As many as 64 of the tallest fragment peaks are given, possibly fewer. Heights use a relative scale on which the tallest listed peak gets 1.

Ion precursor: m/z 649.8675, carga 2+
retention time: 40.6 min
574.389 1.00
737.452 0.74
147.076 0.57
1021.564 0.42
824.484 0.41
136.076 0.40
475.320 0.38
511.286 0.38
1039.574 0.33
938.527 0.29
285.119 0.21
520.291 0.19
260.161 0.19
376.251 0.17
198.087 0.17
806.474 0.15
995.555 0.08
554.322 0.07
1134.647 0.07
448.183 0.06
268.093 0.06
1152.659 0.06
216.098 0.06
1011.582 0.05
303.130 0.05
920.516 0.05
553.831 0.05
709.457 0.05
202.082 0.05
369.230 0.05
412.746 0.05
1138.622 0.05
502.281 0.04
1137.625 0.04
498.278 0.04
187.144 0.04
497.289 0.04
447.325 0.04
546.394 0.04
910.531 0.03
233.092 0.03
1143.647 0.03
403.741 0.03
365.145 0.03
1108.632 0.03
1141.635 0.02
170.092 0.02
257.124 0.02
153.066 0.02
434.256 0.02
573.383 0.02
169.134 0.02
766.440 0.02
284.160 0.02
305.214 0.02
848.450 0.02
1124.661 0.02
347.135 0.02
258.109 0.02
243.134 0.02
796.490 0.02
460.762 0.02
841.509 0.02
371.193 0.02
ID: (+304.21)-AVVYSNTIQ, high
Modified residues: a TMTpro tag on the N-terminus; Elemental formula: C52[13C]7H96N12[15N]2O18; Calculated mass: 1297.7203 Da; Share of listed intensity explained: 79%; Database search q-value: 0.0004; Precursor neutral mass: 1297.720 Da; Order not fixed by the main ion series: none
Peak assignments:
147.076 y1
260.161 y2
376.251 b1
475.320 b2
574.389 b3
737.452 b4
824.484 b5
938.527 b6
1039.574 b7
1152.659 b8
243.134 y2-NH3
806.474 b5-H2O
920.516 b6-H2O
1021.564 b7-H2O
1134.647 b8-H2O
447.325 a2
546.394 a3
709.457 a4
796.490 a5
910.531 a6
1011.582 a7
1124.661 a8
198.087 int NT-H2O
202.082 int SN
216.098 int NT
285.119 int SNT-H2O
303.130 int SNT
347.135 int YSN-H2O
365.145 int YSN
136.076 immonium Y
305.214 whole tag

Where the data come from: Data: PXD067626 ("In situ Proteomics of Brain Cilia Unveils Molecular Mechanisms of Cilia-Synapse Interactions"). Sample: Mus musculus. Recorded for this sample: extract: streptavidin-enriched biotinylated proteins; fraction: fraction 5. The peptides come from proteins digested with trypsin. The experiment used HCD for fragmentation.